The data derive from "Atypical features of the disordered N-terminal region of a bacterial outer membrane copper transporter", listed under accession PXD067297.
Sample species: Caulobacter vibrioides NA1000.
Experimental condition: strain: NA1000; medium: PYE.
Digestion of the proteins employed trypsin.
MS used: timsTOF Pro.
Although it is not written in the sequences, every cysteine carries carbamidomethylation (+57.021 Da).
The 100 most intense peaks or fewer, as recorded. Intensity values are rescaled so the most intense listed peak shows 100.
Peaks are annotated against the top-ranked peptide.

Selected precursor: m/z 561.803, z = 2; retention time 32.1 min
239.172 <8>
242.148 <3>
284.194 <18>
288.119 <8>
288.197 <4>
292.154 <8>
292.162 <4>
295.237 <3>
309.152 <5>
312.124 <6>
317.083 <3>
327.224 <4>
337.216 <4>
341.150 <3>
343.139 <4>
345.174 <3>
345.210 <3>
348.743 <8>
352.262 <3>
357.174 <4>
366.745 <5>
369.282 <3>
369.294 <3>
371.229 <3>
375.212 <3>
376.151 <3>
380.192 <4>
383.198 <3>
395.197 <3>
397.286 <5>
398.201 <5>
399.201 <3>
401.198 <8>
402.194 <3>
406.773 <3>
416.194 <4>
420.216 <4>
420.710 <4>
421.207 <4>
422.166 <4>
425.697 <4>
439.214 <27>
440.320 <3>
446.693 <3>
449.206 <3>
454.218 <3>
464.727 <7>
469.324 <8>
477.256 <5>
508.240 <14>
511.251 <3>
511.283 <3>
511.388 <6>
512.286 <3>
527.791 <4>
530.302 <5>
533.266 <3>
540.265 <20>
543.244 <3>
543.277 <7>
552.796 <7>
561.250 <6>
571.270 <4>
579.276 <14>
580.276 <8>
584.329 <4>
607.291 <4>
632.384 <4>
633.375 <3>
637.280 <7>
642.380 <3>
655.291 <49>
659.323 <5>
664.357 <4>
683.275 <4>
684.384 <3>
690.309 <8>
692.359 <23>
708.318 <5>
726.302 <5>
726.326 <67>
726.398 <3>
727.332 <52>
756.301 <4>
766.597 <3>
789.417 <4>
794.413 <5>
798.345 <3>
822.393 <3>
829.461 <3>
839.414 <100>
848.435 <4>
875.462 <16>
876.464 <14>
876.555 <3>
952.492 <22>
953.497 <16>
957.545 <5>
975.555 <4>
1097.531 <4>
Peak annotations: y3 +KYE (439.214); y4 +T (540.265); y5 +D (655.291); y6 +A (726.326); y7 +L (839.414); y7++ (420.216); y8 +I (952.492); b3 +GLI (284.194); b4 +L (397.286); b7 +ADT (684.384); b9 +KY (975.555); y3-H2O (421.207); y5-H2O (637.280); y6-H2O (708.318); y7-NH3 (822.393); b9-H2O (957.545); a4 (369.282); precursor-H2O++ (552.796); int. ADT (288.119); int. KY (292.162); int. DTK (345.174); int. DTKY (508.240); y6 isotope (727.332); y8 isotope (953.497)
First choice: GLILADTKYE (confident, 99%)
Calculated mass: 1121.5968 Da
Intensity explained: 55%
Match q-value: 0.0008
From protein: Putative phosphoribosylaminoimidazole-succinocarboxamide synthase 2 (purC2, Q9A3G2)
Location: 199-208
Precursor neutral mass: 1121.591 Da
Termini: one end was not made by the enzyme